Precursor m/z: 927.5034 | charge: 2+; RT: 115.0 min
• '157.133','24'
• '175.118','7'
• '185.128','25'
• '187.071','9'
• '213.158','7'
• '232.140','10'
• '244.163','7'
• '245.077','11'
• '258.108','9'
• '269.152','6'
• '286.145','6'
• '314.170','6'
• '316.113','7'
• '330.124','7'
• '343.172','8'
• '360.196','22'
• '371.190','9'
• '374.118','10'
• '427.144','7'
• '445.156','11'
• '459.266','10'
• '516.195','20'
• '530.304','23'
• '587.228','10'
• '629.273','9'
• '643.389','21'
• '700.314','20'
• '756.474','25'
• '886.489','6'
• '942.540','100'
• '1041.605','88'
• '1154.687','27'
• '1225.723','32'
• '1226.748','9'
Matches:
1. LAADEEAIVGELLAVQGR | high
Modifications: none; Error: +1.5 ppm; Intensity explained: 87%; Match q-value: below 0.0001
Identified fragments: 175.118: y1, 232.140: y2, 360.196: y3, 459.266: y4, 530.304: y5, 643.389: y6, 756.474: y7, 942.540: y9, 1041.605: y10, 1154.687: y11, 1225.723: y12, 185.128: b2, 371.190: b4, 629.273: b6, 700.314: b7, 343.172: y3-NH3, 157.133: a2, 187.071: internal-AD, 213.158: internal-IV, 245.077: internal-DE, 258.108: internal-AAD, 314.170: internal-EAI, 316.113: internal-ADE, 374.118: internal-DEE, 445.156: internal-ADEE

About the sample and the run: Sample from Microbacterium sp. LEw-1055. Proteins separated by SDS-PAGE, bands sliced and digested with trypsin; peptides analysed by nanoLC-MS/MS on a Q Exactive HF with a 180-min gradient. Conditions of this sample: strain: Viu22. Proteins were cut into peptides with trypsin. Which instrument? Q Exactive HF.